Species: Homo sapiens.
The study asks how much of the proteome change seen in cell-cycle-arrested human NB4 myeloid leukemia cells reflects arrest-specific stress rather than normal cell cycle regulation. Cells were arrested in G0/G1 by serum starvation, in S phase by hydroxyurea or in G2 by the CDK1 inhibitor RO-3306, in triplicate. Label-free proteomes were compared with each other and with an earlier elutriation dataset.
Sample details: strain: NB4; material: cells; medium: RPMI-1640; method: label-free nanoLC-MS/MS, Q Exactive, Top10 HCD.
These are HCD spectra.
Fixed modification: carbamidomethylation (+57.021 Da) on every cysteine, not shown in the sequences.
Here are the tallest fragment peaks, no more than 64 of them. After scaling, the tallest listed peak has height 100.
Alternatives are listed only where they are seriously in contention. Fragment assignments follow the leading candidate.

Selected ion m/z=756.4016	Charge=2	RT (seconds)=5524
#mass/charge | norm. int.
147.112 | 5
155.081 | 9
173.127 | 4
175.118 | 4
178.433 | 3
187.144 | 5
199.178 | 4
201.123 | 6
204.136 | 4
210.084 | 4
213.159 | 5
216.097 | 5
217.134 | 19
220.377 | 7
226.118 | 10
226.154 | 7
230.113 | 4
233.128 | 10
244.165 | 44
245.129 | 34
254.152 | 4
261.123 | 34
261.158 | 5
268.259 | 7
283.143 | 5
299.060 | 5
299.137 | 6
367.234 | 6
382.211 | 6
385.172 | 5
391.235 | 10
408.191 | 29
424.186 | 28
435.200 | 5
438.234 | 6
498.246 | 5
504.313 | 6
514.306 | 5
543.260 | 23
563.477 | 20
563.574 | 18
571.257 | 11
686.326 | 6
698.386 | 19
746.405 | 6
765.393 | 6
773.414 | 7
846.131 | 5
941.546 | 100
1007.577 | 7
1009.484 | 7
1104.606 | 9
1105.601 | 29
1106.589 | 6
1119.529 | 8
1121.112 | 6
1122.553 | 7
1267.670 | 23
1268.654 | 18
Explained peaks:
y1: 147.11
y2: 244.17
y3: 391.24
y4: 504.31
y9: 941.55
y10: 1104.61
y11: 1267.67
b2: 245.13
b3: 408.19
b4: 571.26
b11: 1268.65
y2-H2O: 226.15
a2: 217.13
a4: 543.26
internal-PG: 155.08
internal-VL: 213.16
internal-PY-CO: 233.13
internal-PY: 261.12
internal-LF: 261.16
internal-PGVL: 367.23
internal-PYY: 424.19
internal-PSPGV: 438.23
internal-PGVLF: 514.31
Peptide matches:
#1 FPYYPSPGVLFPK: 0.99
Modified residues: none; Chemical formula: C78H106N14O17; Precursor error: +1.7 ppm; Share of listed intensity explained: 62%; Cleavages seen: 7 of 12; Source protein: Heterochromatin protein 1-binding protein 3 (HP1BP3, Q5SSJ5)